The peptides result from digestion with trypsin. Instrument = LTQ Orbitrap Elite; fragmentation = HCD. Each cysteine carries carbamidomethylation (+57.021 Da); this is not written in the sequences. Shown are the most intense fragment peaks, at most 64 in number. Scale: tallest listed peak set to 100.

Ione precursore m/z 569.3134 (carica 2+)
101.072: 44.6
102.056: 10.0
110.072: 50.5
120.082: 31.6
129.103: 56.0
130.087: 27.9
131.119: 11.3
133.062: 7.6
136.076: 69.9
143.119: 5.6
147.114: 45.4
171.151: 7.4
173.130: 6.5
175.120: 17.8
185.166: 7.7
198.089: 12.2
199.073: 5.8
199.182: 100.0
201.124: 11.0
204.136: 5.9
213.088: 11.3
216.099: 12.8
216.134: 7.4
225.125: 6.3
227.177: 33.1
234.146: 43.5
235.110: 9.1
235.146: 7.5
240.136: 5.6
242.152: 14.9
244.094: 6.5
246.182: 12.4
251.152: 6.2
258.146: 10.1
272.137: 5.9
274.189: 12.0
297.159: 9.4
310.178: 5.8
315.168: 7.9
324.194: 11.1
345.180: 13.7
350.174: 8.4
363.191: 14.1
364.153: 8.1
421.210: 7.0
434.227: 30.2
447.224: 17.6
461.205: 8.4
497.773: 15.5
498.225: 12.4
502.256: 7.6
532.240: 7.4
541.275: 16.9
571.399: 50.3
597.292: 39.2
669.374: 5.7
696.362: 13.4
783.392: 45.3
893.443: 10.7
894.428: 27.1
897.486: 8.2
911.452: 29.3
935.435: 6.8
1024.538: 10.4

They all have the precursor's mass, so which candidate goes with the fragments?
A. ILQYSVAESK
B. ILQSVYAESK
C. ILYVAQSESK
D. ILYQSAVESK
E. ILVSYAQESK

Choice B, ILQSVYAESK.

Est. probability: 99%
Explained peaks: imm. Q at 101.07 | imm. E at 102.06 | y1-H2O at 129.10 | y1-NH3 at 130.09 | imm. Y at 136.08 | y1 at 147.11 | internal-QS-H2O at 198.09 | a2 at 199.18 | internal-QS at 216.10 | y2-H2O at 216.13 | b2 at 227.18 | y2 at 234.15 | internal-YA at 235.11 | internal-LQ at 242.15 | internal-QSV-H2O at 297.16 | internal-QSV at 315.17 | y3-H2O at 345.18 | internal-SVY at 350.17 | y3 at 363.19 | internal-YAE at 364.15 | internal-SVYA at 421.21 | y4 at 434.23 | y8-H2O 2+ at 447.22 | y5 at 597.29 | y6 at 696.36 | y7 at 783.39 | y8-H2O at 893.44 | y8-NH3 at 894.43 | y8 at 911.45 | y9 at 1024.54